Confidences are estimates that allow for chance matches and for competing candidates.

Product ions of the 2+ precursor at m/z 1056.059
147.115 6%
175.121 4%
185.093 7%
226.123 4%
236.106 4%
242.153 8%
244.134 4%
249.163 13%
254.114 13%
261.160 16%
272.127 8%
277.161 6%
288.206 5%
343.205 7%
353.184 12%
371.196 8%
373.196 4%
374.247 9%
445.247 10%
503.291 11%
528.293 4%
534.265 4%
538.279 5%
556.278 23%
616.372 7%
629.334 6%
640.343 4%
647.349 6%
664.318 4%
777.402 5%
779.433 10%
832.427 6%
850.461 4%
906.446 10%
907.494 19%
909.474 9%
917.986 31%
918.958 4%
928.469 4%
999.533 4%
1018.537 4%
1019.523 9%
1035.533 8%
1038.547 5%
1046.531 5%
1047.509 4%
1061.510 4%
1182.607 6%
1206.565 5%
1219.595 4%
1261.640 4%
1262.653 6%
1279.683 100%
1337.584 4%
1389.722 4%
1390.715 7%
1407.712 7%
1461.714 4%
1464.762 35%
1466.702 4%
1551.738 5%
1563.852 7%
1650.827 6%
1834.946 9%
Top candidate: LYPSSVGQPFQGAYLEINK, high
Mods: none; Chemical formula: C98H147N23O29; Calculated mass: 2110.0735 Da; Explained intensity: 75%; Cleavages seen: 16 of 18; Protein: Unconventional myosin-Ib (MYO1B, O43795); Location: 954-972; Residues the ladder does not order: L1-Y2, P3-S4
Peak labels: y1 147.115 | internal PS 185.093 | internal QP 226.123 | y2-NH3 244.134 | a2 249.163 | internal PSS-H2O 254.114 | y2 261.160 | internal PSS 272.127 | b2 277.161 | internal PSSV 371.196 | y3 374.247 | y4 503.291 | internal PSSVGQ 556.278 | y5 616.372 | b6-H2O 629.334 | y11++ 640.343 | b6 647.349 | internal PFQGAY 664.318 | y6 779.433 | b8 832.427 | y7 850.461 | y8 907.494 | y17-NH3++ 909.474 | y17++ 917.986 | y9-NH3 1018.537 | y9 1035.533 | y10 1182.607 | b12 1261.640 | y11-NH3 1262.653 | y11 1279.683 | y12-H2O 1389.722 | y12-NH3 1390.715 | y12 1407.712 | y13 1464.762 | y14 1563.852 | y15 1650.827 | y17 1834.946

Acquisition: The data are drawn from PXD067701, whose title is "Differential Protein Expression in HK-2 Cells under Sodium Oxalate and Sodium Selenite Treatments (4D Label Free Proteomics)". Origin (species): Homo sapiens. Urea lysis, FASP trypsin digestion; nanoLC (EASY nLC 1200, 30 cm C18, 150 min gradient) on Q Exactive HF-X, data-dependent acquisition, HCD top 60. Sample conditions: strain: HK-2; material: cells. Proteolysis: trypsin. Peptide fragmentation: HCD.